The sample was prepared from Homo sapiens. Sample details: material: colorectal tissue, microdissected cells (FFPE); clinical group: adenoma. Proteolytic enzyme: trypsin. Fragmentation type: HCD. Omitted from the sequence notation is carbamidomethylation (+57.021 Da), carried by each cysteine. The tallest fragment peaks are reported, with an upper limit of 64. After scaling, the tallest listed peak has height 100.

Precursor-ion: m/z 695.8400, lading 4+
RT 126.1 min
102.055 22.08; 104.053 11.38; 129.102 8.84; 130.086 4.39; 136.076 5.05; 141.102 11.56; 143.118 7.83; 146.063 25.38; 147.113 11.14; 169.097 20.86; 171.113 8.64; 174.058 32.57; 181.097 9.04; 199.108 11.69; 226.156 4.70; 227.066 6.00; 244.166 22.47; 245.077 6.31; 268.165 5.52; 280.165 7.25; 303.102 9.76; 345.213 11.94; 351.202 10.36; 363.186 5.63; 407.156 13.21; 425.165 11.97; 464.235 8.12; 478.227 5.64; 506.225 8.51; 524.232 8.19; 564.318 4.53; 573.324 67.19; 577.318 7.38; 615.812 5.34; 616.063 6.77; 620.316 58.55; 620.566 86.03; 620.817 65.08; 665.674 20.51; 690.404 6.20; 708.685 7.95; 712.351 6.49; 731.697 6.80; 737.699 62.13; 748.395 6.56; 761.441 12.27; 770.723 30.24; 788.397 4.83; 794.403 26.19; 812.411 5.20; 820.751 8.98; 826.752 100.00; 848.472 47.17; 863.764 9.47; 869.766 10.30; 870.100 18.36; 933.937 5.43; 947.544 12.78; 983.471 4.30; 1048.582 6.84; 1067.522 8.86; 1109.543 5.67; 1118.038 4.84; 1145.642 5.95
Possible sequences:
1) [+42.0106]-MEPAVSEPMRDQVARTHLTEDTPK [90%]
Elemental formula: C116H190N34O41S2 | Bonds covered: 11 of 23 | Source protein: Sterol-4-alpha-carboxylate 3-dehydrogenase, decarboxylating (NSDHL, Q15738) | Residues: 1-24 | Organism: Homo sapiens | Precursor neutral mass: 2779.331 Da | Residues the ladder does not order: P8-D11, Q12-D21
Peak assignments: 147.113 [y1], 244.166 [y2], 345.213 [y3], 748.395 [y13++], 665.674 [y17+++], 708.685 [y18+++], 737.699 [y19+++], 770.723 [y20+++], 794.403 [y21+++], 826.752 [y22+++], 620.316 [y22++++], 869.766 [y23+++], 174.058 [b1], 303.102 [b2], 129.102 [y1-H2O], 130.086 [y1-NH3], 226.156 [y2-H2O], 146.063 [a1], 268.165 [internal-PAV], 102.055 [imm. E], 104.053 [imm. M], 620.566 [y22++++ isotope], 620.817 [y22++++ 2nd isotope], 870.100 [y23+++ isotope]
Probable second peptide in the scan: EDPTVSALLTSEK [z=2] - 245.077 [b2], 363.186 [y3], 464.235 [y4], 577.318 [y5], 690.404 [y6], 761.441 [y7], 848.472 [y8], 947.544 [y9], 1048.582 [y10], 1145.642 [y11]